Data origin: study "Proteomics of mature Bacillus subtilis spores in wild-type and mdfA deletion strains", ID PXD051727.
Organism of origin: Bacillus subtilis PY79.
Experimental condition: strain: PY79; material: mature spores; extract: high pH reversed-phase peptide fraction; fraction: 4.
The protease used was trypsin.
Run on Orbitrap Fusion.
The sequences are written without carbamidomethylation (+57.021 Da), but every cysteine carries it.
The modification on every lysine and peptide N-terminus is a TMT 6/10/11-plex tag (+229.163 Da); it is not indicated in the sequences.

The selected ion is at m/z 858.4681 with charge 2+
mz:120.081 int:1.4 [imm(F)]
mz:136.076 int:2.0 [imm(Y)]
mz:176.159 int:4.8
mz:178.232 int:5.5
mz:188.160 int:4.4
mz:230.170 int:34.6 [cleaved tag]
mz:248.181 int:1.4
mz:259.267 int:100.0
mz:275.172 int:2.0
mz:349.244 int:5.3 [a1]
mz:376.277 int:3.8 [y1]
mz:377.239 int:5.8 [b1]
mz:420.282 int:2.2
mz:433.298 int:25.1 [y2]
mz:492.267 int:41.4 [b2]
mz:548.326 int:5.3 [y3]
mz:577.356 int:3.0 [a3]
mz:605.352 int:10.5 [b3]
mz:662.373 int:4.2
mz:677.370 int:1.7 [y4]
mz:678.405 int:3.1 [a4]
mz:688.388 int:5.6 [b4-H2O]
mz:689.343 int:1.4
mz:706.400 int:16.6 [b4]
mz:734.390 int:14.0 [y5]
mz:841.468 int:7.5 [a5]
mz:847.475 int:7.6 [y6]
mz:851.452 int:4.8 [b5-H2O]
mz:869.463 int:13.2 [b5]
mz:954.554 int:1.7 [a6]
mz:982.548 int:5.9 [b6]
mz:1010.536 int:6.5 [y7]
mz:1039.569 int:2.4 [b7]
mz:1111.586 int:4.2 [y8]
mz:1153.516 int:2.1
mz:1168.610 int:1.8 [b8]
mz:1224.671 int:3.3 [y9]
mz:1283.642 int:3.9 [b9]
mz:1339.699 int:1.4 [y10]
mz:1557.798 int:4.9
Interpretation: FDLTYIGEDGK
Est. probability: 99%
Other candidates: none in contention
PTMs: only the fixed ones; Precursor mass error: +1.9 ppm; Intensity explained: 65%; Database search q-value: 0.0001; Species: Bacillus subtilis; Observed mass: 1714.922 Da; Residues whose order the peaks leave open: none